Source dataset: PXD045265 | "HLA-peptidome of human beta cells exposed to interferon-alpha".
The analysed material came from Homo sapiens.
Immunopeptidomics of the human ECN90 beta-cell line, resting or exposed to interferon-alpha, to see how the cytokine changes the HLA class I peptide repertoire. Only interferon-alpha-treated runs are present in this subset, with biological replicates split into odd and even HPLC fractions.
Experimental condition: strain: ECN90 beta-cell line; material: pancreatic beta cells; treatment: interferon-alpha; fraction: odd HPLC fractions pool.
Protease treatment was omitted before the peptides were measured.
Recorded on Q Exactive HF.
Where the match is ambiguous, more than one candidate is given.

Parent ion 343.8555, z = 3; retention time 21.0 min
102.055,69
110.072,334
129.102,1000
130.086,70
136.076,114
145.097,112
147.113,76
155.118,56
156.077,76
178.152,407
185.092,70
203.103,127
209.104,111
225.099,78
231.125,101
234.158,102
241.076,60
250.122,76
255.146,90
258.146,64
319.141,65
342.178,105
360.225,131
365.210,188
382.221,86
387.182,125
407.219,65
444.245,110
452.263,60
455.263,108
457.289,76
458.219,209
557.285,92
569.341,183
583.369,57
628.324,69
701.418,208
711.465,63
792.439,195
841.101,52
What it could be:
* KTATAVAHCK, probability 0.99
Calculated mass: 1028.5437 Da
Error: +0.9 ppm
Bonds covered: 6 of 9
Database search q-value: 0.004
Organism: Homo sapiens
Order taken from the database: K1-T4
Peak assignments:
y1 147.113
y2 250.122
y3 387.182
y4 458.219
y5 557.285
y6 628.324
y1-18 129.102
y1-17 130.086
b5-18 455.263
immonium H 110.072